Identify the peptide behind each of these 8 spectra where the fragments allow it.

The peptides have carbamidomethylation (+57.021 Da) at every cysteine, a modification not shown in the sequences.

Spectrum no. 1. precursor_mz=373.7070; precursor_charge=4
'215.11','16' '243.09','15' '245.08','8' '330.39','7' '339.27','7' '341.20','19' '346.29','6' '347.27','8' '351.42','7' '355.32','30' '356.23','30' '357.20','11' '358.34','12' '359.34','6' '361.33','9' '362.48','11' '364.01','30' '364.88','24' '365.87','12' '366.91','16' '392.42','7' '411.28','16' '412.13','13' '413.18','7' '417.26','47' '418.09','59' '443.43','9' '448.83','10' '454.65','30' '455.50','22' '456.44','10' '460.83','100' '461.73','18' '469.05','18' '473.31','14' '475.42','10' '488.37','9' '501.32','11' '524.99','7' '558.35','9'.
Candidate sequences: unknown

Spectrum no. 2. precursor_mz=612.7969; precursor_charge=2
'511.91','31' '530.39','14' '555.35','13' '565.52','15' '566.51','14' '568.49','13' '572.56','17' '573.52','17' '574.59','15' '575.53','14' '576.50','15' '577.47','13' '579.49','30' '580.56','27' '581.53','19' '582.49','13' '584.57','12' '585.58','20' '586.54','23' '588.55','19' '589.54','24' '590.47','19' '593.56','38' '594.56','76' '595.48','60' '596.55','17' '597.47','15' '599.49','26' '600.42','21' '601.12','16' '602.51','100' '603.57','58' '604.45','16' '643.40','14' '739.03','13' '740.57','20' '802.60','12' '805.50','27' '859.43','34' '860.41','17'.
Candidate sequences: not identified

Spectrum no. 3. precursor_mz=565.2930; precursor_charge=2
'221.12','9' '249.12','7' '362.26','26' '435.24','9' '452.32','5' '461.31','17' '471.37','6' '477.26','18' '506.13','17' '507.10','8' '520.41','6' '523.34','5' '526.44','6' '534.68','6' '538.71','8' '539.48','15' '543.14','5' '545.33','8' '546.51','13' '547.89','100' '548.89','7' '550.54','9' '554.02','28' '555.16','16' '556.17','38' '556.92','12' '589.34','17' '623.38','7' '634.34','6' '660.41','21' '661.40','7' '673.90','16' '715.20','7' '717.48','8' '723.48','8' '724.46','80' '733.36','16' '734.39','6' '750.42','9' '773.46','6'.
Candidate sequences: not identified

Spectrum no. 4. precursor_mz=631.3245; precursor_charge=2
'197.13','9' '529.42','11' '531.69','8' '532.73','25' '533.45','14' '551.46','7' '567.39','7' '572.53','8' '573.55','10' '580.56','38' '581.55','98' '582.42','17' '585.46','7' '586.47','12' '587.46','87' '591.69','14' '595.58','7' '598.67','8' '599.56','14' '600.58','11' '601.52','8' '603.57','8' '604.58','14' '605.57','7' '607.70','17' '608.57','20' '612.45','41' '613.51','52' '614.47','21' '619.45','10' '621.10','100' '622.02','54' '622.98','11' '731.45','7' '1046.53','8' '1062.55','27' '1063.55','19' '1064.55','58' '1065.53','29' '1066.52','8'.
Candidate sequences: not identified

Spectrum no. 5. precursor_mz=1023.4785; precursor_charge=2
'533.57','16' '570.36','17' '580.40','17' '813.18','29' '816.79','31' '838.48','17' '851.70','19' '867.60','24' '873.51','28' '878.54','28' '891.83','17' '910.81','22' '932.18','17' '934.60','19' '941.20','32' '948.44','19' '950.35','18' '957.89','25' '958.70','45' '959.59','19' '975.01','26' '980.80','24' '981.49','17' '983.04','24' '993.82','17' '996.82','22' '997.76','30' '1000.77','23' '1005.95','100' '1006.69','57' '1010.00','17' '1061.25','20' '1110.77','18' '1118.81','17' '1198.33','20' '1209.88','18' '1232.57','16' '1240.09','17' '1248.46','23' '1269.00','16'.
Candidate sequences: unassigned

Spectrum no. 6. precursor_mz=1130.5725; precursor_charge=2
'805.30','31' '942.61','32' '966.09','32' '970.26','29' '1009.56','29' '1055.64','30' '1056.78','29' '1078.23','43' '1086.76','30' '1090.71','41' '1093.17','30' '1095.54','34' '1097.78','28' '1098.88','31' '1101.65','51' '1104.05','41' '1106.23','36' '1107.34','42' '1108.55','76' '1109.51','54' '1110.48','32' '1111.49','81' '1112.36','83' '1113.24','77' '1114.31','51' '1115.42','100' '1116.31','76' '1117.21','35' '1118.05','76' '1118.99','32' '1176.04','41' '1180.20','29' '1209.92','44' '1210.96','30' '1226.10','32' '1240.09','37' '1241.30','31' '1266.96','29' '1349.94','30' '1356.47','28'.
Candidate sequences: no confident match

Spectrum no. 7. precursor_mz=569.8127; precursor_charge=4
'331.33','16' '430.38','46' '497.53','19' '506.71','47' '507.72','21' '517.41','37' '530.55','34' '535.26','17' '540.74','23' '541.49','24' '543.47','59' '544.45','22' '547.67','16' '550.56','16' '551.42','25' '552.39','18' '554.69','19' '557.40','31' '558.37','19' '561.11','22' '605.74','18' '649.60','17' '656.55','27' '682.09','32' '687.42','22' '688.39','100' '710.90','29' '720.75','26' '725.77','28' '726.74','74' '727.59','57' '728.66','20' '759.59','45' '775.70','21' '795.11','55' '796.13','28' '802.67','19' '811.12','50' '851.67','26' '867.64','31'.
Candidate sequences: {"MDFDADKLKENLEALLVALK": "80%"}
Fragment annotation: 331.33 = y3 +ALK, 430.38 = y4 +V, 543.47 = y5 +L, 656.55 = y6 +L, 775.70 = b13²⁺, 517.41 = b13³⁺, 811.12 = b14²⁺ +A, 867.64 = b15²⁺ +L, 649.60 = b17³⁺ +LV, 710.90 = b12²⁺ or b19³⁺, 544.45 = y5+i

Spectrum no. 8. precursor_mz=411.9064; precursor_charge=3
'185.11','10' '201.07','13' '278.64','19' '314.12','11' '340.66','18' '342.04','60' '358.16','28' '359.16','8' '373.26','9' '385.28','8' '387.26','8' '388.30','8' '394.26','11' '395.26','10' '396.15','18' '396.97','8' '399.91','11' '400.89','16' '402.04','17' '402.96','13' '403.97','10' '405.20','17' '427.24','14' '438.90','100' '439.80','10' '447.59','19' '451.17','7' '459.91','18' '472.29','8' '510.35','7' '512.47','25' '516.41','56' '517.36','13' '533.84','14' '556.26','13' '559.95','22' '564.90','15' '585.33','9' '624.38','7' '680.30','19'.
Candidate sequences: no confident match

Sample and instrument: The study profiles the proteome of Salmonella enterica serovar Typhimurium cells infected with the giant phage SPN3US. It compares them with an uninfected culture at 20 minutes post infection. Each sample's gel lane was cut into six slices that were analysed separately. Cells pelleted and boiled in SDS buffer; SDS-PAGE with six gel slices per lane; TCEP reduction, iodoacetamide alkylation, trypsin digestion; label-free HPLC-ESI-MS/MS on an LTQ Orbitrap Velos Pro. Enzyme used for proteolysis: trypsin. Spectra were acquired on LTQ Orbitrap Velos. Fragment m/z values are accurate only to about 0.5.